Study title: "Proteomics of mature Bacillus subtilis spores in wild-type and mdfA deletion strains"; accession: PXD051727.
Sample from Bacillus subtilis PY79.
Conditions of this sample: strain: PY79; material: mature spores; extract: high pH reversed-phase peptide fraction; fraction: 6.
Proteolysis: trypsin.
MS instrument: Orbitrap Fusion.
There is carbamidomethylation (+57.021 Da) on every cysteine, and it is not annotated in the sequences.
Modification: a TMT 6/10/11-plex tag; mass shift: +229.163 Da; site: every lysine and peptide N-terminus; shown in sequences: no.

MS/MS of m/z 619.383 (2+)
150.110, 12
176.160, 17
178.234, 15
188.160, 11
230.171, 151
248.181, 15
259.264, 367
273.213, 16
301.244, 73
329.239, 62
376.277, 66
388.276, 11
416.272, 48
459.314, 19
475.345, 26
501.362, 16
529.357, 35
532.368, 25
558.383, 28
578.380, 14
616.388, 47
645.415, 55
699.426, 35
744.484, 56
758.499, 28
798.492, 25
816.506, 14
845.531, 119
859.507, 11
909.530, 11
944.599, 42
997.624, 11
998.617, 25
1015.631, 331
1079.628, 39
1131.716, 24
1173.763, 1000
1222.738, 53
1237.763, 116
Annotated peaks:
- 376.277: y1
- 475.345: y2
- 909.530: y6
- 329.239: b1
- 416.272: b2
- 529.357: b3
- 616.388: b4
- 558.383: y3-CH4SO
- 645.415: y4-CH4SO
- 758.499: y5-CH4SO
- 845.531: y6-CH4SO
- 699.426: b5-CH4SO
- 798.492: b6-CH4SO
- 301.244: a1
- 388.276: a2
- 501.362: a3
- 1237.763: precursor
- 230.171: cleaved tag
Candidate sequences: {"VSLSM(ox)VK": 0.90}
Theoretical neutral mass: 1236.7517 Da
Intensity explained: 31%
Bond coverage: 6 of 6
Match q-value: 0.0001
Source protein: Uncharacterized protein YdcI (ydcI, O31489)
Protein's organism: Bacillus subtilis